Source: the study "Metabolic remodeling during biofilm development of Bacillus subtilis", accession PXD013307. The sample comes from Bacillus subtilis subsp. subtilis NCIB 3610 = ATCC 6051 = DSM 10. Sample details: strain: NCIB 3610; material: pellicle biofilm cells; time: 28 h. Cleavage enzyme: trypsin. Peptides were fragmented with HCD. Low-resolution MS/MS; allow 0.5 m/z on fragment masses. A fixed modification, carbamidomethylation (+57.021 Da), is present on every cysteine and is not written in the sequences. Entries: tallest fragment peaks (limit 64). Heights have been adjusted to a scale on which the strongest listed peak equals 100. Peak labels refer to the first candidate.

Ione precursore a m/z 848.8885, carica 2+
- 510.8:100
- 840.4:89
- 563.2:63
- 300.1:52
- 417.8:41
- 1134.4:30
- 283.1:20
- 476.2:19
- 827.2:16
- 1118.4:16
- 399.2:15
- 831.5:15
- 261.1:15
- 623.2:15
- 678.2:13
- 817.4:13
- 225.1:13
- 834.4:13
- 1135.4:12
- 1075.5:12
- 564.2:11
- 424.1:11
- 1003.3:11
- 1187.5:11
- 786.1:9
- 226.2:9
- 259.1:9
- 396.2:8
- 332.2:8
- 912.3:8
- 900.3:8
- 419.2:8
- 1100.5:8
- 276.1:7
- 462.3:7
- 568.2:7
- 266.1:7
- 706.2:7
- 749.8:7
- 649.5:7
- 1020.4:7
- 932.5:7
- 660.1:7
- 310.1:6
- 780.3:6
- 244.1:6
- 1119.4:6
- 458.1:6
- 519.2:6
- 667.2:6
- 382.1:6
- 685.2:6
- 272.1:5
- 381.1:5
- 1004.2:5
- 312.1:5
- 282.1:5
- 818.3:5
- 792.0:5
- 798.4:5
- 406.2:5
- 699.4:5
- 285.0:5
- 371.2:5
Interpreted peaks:
* 276.1 = y2
* 462.3 = y3
* 563.2 = y4
* 678.2 = y5
* 834.4 = y6
* 1020.4 = y8
* 510.8 = y8(2+)
* 1135.4 = y9
* 699.4 = y11(2+)
* 300.1 = b3
* 399.2 = b4
* 1134.4 = b10
* 259.1 = y2-NH3
* 932.5 = y7-NH3
* 1003.3 = y8-NH3
* 1118.4 = y9-NH3
* 282.1 = b3-H2O
* 283.1 = b3-NH3
* 381.1 = b4-H2O
* 382.1 = b4-NH3
* 660.1 = b6-NH3
* 272.1 = a3
* 371.2 = a4
* 564.2 = y4 13C
* 1004.2 = y8-NH3 13C
* 1119.4 = y9-NH3 13C
Potential peptides: {"NGQVYDADRDTWTR": 0.99}
Mods: none
Chemical formula: C71H105N23O26
Precursor error: +1.4 ppm
Share of listed intensity explained: 50%
Bonds covered: 9 of 13
Source protein: Fe(3+)-citrate-binding protein YfmC (yfmC, O34348)
Residues: 281-294
Species: Bacillus subtilis
Residues the ladder does not order: N1-Q3, A7-D8, T13-R14